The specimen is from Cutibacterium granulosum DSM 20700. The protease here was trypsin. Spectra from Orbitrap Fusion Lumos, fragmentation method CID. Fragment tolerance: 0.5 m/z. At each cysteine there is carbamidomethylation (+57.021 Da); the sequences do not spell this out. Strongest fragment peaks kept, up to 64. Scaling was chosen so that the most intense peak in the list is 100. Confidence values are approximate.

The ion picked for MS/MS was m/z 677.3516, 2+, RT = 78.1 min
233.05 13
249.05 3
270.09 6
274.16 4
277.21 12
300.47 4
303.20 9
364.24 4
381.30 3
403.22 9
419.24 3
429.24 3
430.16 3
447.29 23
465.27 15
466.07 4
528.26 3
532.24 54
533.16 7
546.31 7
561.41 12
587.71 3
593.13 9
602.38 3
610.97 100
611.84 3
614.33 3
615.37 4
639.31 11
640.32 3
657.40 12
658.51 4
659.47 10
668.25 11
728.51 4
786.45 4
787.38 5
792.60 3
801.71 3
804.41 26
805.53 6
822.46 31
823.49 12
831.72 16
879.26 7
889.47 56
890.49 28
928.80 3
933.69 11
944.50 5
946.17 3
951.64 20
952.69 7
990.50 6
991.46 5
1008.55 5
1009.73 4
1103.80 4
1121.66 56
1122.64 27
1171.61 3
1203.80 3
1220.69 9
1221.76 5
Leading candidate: YLSTPLFEGLVD
Confidence in the match: 99%
Other candidates: none close
Calculated monoisotopic mass: 1352.6864 Da | Precursor mass error: +1.7 ppm | Matched intensity: 60% | Protein match: Cysteine synthase (H641_03205, U1FCR7) | Precursor neutral mass: 1352.689 Da | Stretches of unproven order: Y1-L2, P5-F7
Marked peaks:
ion	m/z
y2	233.05
b2	277.21
b3	364.24
y4	403.22
b4-H2O	447.29
b4	465.27
y5	532.24
y5+i	533.16
b6-H2O	657.40
b6-H2O+i	658.51
precursor-H2O^2	668.25
b7-H2O	804.41
b7-H2O+i	805.53
b7	822.46
b7+i	823.49
y8	889.47
y8+i	890.49
b8	951.64
b8+i	952.69
b9	1008.55
b9+i	1009.73
b10	1121.66
b10+i	1122.64
b11	1220.69
b11+i	1221.76